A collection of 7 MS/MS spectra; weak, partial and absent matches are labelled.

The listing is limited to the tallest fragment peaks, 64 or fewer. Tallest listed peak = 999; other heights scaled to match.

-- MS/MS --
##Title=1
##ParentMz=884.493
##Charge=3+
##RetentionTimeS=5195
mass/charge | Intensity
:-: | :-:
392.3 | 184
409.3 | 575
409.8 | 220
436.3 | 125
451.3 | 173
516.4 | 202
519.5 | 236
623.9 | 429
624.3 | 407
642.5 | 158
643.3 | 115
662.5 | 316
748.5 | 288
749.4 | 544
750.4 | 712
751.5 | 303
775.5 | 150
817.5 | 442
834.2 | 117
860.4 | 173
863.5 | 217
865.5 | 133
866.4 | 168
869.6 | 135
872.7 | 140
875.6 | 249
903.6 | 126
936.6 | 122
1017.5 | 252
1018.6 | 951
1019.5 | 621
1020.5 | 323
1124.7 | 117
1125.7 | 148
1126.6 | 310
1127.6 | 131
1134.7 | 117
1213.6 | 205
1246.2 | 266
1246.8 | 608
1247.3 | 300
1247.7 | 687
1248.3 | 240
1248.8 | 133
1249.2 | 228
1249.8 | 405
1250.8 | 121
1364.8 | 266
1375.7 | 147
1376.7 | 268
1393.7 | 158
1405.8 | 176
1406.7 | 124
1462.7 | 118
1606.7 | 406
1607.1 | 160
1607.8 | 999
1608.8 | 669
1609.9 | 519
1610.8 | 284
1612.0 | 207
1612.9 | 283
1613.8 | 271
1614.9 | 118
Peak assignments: y(4)++ at 409.3 | y(6)++ +VD at 516.4 | y(8)+ +TN at 1246.8 | y(8)++ at 623.9 | b(1)+ +[+304.2071]-M at 436.3 | b(3)+ +IL at 662.5 | b(4)+ +I at 775.5 | b(5)+ +Q at 903.6 | b(6)+ +D at 1018.6 | b(10)+ at 1405.8 | b(13)++ +TNV at 860.4 | y(4)+ or y(12)++ at 817.5 | b(6)+ M+1 at 1019.5 | b(10)+ M+1 at 1406.7
Interpretation: [+304.2071]-MILIQDGSQN[+0.9840]TNVDK[+304.2071]PLR
Conf.: likely, 70%
Also possible: anything else, unlikely, 30%

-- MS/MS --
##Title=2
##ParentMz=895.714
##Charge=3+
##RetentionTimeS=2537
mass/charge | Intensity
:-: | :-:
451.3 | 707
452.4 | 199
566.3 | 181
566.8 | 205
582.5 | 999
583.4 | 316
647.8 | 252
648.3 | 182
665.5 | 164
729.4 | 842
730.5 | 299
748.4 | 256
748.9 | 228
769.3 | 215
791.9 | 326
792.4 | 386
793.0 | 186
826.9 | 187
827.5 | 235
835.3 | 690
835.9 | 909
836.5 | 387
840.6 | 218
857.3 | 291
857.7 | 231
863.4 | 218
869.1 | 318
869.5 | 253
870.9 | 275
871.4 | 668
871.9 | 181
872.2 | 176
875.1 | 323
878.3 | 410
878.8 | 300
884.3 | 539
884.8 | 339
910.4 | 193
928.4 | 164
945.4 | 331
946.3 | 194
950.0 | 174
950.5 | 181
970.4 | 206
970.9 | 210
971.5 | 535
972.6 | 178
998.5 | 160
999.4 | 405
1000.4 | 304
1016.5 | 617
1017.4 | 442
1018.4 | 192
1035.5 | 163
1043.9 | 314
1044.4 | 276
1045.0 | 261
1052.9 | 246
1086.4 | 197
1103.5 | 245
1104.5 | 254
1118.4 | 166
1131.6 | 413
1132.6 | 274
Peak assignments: y(1)+ +K[+304.2071] at 451.3 | y(2)+ +M at 582.5 | y(3)+ +M[+15.9949] at 729.4 | y(5)+ +NQ at 971.5 | y(6)+ +C[+57.0215] at 1131.6 | y(6)++ at 566.3 | y(7)++ +Y at 647.8 | y(9)++ +SN at 748.4 | y(10)++ +S at 791.9 | y(11)++ +S at 835.3 | y(12)++ +A at 871.4 | y(14)++ +SA at 950.0 | b(9)+ at 945.4 | b(10)+ +A at 1016.5 | b(11)+ +S at 1103.5 | b(9)-NH3+ at 928.4 | b(10)-H2O+ at 998.5 | y(1)+ M+1 at 452.4 | y(2)+ M+1 at 583.4 | y(3)+ M+1 at 730.5 | b(9)+ M+1 at 946.3 | y(5)+ M+1 at 972.6 | b(10)+ M+1 at 1017.4 | y(6)+ M+1 at 1132.6
Interpretation: QHMDSSTSAASSSNYC[+57.0215]NQM[+15.9949]MK[+304.2071]
Conf.: probable, 85%
Also possible: QHMDSSTSAASSSNYC[+57.0215]NQMM[+15.9949]K[+304.2071], unlikely, 15%
Same sequence; the site is what is uncertain.
Formula: C99[13C]7H170N30[15N]2O41S4
Theoretical neutral mass: 2684.1260 Da
Protein: Ribonuclease pancreatic (RNASE1, P61823)

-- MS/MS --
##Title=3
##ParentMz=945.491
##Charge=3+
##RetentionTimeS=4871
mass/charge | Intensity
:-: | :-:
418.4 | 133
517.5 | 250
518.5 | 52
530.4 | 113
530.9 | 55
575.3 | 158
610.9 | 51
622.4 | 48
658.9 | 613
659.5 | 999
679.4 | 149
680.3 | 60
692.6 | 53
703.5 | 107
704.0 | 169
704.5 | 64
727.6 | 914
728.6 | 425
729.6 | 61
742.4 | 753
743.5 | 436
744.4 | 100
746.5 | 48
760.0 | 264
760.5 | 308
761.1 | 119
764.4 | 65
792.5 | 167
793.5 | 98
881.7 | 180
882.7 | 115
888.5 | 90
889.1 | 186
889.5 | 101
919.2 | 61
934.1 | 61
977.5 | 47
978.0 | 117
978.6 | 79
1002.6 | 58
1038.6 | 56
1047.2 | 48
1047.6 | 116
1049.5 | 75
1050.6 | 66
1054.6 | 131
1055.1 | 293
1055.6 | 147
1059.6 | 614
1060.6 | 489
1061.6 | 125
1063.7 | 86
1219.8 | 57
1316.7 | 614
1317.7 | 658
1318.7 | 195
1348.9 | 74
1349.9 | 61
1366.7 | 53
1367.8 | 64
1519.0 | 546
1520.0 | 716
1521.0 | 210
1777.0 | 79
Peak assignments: y(7)+ at 742.4 | y(8)+ +F at 889.5 | y(10)+ +P[+15.9949]G at 1059.6 | y(10)++ at 530.4 | y(13)+ +P[+15.9949]GS at 1316.7 | y(13)++ at 658.9 | y(20)++ at 977.5 | y(22)++ +PG at 1054.6 | b(1)+ +[+304.2071]-I at 418.4 | b(2)+ +V at 517.5 | b(4)+ +PL at 727.6 | b(6)+ +PG at 881.7 | b(7)+ +P at 978.6 | b(10)+ +P[+15.9949]GA at 1219.8 | b(11)+ +E at 1348.9 | b(12)++ +G at 703.5 | b(13)+ +L at 1519.0 | b(13)++ at 760.0 | b(16)++ +P[+15.9949]GS at 888.5 | b(19)++ +P[+15.9949]GF at 1047.2 | a(8)+ at 1063.7 | b(2)+ M+1 at 518.5 | b(4)+ M+1 at 728.6 | y(7)+ M+1 at 743.5 | b(6)+ M+1 at 882.7 | y(10)+ M+1 at 1060.6 | b(11)+ M+1 at 1349.9
Interpretation: [+304.2071]-IVPLPGPP[+15.9949]GAEGLP[+15.9949]GSP[+15.9949]GFP[+15.9949]GPQGDR
Conf.: unlikely, 35%
Also possible: anything else, likely, 65%

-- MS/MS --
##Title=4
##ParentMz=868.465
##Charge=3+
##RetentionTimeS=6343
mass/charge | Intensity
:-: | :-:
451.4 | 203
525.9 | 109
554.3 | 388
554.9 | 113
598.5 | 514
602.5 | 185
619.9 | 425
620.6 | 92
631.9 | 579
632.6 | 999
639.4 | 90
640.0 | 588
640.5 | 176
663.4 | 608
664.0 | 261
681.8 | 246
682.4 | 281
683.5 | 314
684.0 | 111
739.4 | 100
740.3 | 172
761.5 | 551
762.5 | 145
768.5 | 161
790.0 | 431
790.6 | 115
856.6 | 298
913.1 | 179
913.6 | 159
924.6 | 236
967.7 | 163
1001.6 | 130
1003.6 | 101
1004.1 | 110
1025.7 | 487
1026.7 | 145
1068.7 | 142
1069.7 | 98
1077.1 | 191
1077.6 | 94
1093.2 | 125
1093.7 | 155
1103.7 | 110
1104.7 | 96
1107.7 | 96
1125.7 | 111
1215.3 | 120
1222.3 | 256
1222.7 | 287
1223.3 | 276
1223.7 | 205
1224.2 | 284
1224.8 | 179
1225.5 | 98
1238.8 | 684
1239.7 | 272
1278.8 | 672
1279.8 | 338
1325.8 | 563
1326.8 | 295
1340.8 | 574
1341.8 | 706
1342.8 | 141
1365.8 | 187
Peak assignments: y(1)+ +K[+304.2071] at 451.4 | y(2)+ +F at 598.5 | y(3)+ +Y at 761.5 | y(4)+ +Y at 924.6 | y(5)+ +T at 1025.7 | y(8)+ +PGV at 1278.8 | y(8)++ at 640.0 | y(9)+ +S at 1365.8 | y(9)++ at 683.5 | y(11)++ +GL at 768.5 | b(4)+ at 739.4 | b(6)+ +EV at 967.7 | b(8)+ +TG at 1125.7 | b(9)+ +L at 1238.8 | b(9)++ at 619.9 | b(10)+ +S at 1325.8 | b(10)++ at 663.4 | b(13)++ +PGV at 790.0 | b(16)++ +TYY at 1003.6 | b(17)++ +F at 1077.1 | b(15)-H2O++ at 913.1 | b(8)-H2O+ or y(6)-NH3+ at 1107.7 | y(3)+ M+1 at 762.5 | y(5)+ M+1 at 1026.7 | b(9)+ M+1 at 1239.7 | y(8)+ M+1 at 1279.8 | b(10)+ M+1 at 1326.8
Interpretation: [+304.2071]-N[+0.9840]TFAEVTGLSPGVTYYFK[+304.2071]
Conf.: probable, 90%
Formula: C110[13C]14H185N21[15N]4O35
Theoretical neutral mass: 2602.3816 Da
Protein: Fibronectin (FN1, P02751)

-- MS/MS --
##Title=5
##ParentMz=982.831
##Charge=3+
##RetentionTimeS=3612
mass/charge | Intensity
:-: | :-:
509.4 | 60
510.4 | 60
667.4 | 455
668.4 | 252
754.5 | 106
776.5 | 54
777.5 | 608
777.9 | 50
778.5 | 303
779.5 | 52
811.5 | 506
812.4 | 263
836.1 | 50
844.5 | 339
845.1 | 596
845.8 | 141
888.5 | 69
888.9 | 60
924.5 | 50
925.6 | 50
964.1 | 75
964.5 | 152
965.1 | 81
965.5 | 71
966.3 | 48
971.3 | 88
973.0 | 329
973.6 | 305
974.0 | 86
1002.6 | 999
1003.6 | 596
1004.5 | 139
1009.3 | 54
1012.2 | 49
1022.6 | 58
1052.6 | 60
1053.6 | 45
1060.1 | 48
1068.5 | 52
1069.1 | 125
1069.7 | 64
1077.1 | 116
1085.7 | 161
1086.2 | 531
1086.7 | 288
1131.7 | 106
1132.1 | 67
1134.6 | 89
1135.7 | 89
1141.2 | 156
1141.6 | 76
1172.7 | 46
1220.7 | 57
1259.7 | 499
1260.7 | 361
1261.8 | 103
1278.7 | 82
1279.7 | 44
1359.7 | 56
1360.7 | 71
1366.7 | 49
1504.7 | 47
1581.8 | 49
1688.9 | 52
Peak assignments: y(7)+ at 667.4 | y(8)+ +S at 754.5 | y(9)+ +G at 811.5 | y(10)+ +I at 924.5 | y(12)+ +GA at 1052.6 | y(19)++ at 844.5 | y(22)++ +P[+15.9949]GS at 973.0 | y(25)++ +PGA at 1085.7 | b(2)+ +[+304.2071]-GF at 509.4 | b(5)+ +PGN at 777.5 | b(8)+ +PGA at 1002.6 | b(10)+ +P[+15.9949]G at 1172.7 | b(11)+ +S at 1259.7 | b(15)+ at 1581.8 | b(20)++ at 1012.2 | y(22)-H2O++ at 964.1 | b(23)-H2O++ at 1131.7 | y(7)+ M+1 at 668.4 | y(9)+ M+1 at 812.4 | b(8)+ M+1 at 1003.6 | y(12)+ M+1 at 1053.6 | b(11)+ M+1 at 1260.7
Interpretation: [+304.2071]-GFPGNPGAP[+15.9949]GSPGPAGQQGAIGSP[+15.9949]GPAGPR
Conf.: unlikely, 35%
Also possible: anything else, likely, 65%

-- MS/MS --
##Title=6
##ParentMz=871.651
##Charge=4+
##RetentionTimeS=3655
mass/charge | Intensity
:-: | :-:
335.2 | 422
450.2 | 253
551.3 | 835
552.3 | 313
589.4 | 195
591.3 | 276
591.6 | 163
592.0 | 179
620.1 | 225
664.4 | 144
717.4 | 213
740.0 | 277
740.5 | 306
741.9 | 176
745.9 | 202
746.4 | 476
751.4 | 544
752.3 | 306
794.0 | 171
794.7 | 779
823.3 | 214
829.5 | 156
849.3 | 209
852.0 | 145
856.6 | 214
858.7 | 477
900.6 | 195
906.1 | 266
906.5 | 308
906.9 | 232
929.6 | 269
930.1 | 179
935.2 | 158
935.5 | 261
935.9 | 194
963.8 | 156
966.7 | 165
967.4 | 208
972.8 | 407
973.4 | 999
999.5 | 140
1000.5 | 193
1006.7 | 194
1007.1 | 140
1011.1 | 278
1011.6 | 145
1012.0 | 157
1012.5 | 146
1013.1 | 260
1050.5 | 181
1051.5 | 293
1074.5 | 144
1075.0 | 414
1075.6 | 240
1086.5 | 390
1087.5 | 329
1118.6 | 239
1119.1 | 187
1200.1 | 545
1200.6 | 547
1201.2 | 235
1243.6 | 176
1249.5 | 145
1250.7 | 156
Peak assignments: y(2)+ +C[+57.0215]R at 335.2 | y(3)+ +D at 450.2 | y(4)+ +T at 551.3 | y(5)+ +I at 664.4 | y(6)+ +S at 751.4 | y(8)+ +TM[+15.9949] at 999.5 | y(9)+ +S at 1086.5 | y(10)+ +Y at 1249.5 | b(3)+ +[+304.2071]-NVA at 589.4 | b(5)++ +C[+57.0215]K[+304.2071] at 591.6 | b(10)++ at 849.3 | b(13)++ +C[+57.0215]YQ at 1074.5 | y(4)+ M+1 at 552.3 | y(6)+ M+1 at 752.3 | y(9)+ M+1 at 1087.5
Interpretation: [+304.2071]-NVAC[+57.0215]K[+304.2071]N[+0.9840]GQTNC[+57.0215]YQSYSTM[+15.9949]SITDC[+57.0215]R
Conf.: likely, 65%
Also possible: [+304.2071]-NVAC[+57.0215]K[+304.2071]NGQTN[+0.9840]C[+57.0215]YQSYSTM[+15.9949]SITDC[+57.0215]R, unlikely, 25%
Same sequence; the site is what is uncertain.
Protein: Ribonuclease pancreatic (RNASE1, P61823)

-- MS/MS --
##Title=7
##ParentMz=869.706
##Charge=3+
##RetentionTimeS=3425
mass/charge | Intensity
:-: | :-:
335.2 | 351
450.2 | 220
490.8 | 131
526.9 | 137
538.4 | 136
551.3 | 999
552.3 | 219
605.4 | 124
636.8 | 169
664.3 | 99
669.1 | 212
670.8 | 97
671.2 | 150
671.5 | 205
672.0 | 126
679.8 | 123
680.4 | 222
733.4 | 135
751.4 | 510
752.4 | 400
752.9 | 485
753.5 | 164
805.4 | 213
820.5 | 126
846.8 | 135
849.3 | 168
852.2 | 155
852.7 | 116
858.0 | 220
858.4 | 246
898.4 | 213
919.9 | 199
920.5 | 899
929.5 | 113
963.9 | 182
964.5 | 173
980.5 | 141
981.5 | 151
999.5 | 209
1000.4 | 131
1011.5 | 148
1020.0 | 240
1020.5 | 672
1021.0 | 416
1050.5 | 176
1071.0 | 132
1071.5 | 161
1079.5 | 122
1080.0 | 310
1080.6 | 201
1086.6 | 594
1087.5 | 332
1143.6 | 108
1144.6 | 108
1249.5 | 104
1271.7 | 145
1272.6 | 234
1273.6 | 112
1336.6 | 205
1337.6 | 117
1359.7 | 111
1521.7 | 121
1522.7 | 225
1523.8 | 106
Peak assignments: y(2)+ +C[+57.0215]R at 335.2 | y(3)+ +D at 450.2 | y(4)+ +T at 551.3 | y(5)+ +I at 664.3 | y(6)+ +S at 751.4 | y(7)+ +M[+15.9949] at 898.4 | y(8)+ +T at 999.5 | y(9)+ +S at 1086.6 | y(10)+ +Y at 1249.5 | y(11)+ +S at 1336.6 | y(11)++ at 669.1 | b(3)+ +[+304.2071]-N[+0.9840]GQ at 605.4 | b(5)+ +TN at 820.5 | b(6)+ +C[+57.0215] at 980.5 | b(7)+ +Y at 1143.6 | b(8)+ +Q at 1271.7 | b(9)++ +S at 679.8 | b(10)+ +Y at 1521.7 | b(16)++ at 1079.5 | y(8)-H2O+ at 981.5 | b(9)-H2O++ at 670.8 | b(13)-H2O++ at 919.9 | b(15)-H2O++ at 1020.0 | y(4)+ M+1 at 552.3 | y(8)+ M+1 at 1000.4 | y(9)+ M+1 at 1087.5 | y(11)+ M+1 at 1337.6
Interpretation: [+304.2071]-N[+0.9840]GQTNC[+57.0215]YQSYSTM[+15.9949]SITDC[+57.0215]R
Conf.: probable, 95%
Formula: C98[13C]7H164N28[15N]2O41S3
Theoretical neutral mass: 2606.1008 Da
Protein: Ribonuclease pancreatic (RNASE1, P61823)

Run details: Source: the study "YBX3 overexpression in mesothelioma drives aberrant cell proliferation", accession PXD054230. Species of origin: Homo sapiens. Recorded for this sample: material: cultured cells; extract: OOPS interface (RNA-bound proteins); mixed conditions: mesothelioma patient-derived cell lines 7T, 8T, 13T and healthy primary control cells. The digestion used trypsin. Precursors were fragmented using CID; instrument: Orbitrap Fusion Lumos. Fragment masses are of low resolution, good to about 0.5 m/z.